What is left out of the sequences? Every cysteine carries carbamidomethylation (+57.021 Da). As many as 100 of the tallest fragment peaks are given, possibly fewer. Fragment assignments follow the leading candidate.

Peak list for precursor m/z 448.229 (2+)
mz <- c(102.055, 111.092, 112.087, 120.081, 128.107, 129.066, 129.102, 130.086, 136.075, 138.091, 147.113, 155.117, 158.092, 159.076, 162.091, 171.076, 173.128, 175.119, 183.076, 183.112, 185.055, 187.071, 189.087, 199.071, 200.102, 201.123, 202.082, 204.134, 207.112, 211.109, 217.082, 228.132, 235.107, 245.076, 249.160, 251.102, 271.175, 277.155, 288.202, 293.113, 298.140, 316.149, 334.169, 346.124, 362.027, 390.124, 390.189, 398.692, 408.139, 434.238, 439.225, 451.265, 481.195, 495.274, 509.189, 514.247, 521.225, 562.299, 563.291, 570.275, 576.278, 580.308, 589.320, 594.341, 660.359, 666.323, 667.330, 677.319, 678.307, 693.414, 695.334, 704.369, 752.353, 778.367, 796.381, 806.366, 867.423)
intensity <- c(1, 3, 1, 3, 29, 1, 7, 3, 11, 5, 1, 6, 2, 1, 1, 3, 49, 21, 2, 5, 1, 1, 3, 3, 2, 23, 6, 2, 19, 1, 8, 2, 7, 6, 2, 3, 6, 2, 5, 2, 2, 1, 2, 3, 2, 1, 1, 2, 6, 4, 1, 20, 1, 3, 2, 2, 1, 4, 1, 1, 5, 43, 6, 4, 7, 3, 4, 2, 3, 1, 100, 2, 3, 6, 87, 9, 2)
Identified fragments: y1 = 175.119, y2 = 288.202, y3 = 451.265, y4 = 580.308, y5 = 695.334, y6 = 796.381, y6^2+ = 398.692, b2 = 201.123, b3 = 316.149, y1-NH3 = 158.092, y2-NH3 = 271.175, y3-NH3 = 434.238, y4-H2O = 562.299, y5-H2O = 677.319, y5-NH3 = 678.307, y6-H2O = 778.367, b2-H2O = 183.112, b3-H2O = 298.140, a2 = 173.128, prec-H2O^2+ = 439.225, int TD-CO = 189.087, int TD-H2O = 199.071, int TD = 217.082, int DE = 245.076, int YI-CO = 249.160, int YI = 277.155, int EY = 293.113, int TDE = 346.124, int DEY = 408.139, int TDEY = 509.189, int DEYI = 521.225, imm. E = 102.055, imm. R-NH3 = 112.087, imm. Y = 136.075
Proposed peptide: VTDEYIR
Match confidence: 0.99
Other candidates: none close
PTMs: none; Formula: C39H62N10O14; Theoretical neutral mass: 894.4447 Da; Order taken from the database: none

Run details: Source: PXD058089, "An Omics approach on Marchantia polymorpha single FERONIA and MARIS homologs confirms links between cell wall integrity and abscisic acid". Species sampled: Marchantia polymorpha. Experimental condition: run type: fraction series; material: thallus with rhizoids; pooled conditions: Tak-1, Tak-2, Mpfer-1, Mpmri-1; extract: strong cation exchange fractionation; fraction: SCX fraction 6. Enzyme used for proteolysis: trypsin. Instrument: Q Exactive Plus, HCD.